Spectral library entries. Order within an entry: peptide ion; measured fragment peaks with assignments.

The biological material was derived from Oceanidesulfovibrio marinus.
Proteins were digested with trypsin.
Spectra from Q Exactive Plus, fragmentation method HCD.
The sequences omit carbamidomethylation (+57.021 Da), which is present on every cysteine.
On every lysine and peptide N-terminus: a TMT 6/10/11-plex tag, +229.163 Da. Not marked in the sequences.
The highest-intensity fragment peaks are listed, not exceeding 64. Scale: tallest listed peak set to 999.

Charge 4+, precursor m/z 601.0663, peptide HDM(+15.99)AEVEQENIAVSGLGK
110.07	25 [immonium H]
143.12	31
150.10	44
171.11	27
175.12	52
178.10	41
185.16	546
189.09	25
201.12	62
213.16	305
217.08	76
229.12	30
230.17	101 [tag ion]
240.10	26
248.18	129
258.11	24
282.18	30
300.19	84
328.19	31
332.11	236
375.27	40
376.27	391 [y1]
411.22	37
415.19	74 [b5++]
415.23	50
417.20	50
427.18	35
433.30	287 [y2]
445.19	104
454.26	36 [a2]
464.72	51 [b6++]
489.36	183
514.57	27
526.25	49
529.24	66 [b7++]
544.26	161
545.38	92
546.38	999 [y3]
558.28	27
560.83	31
568.84	26
579.98	290
591.37	45
592.86	31
593.27	83 [b8++]
595.31	119
603.40	92 [y4]
618.29	29
657.79	108 [b9++]
659.46	212
690.43	118 [y5]
706.31	32 [b10-NH3++]
714.82	151 [b10++]
771.36	50 [b11++]
774.49	198
776.42	38
789.50	39 [y6]
811.46	60
829.36	26 [b5]
903.53	75
928.44	34 [b6]
989.56	37
990.57	432
1057.48	34 [b7]
Conf.: 99%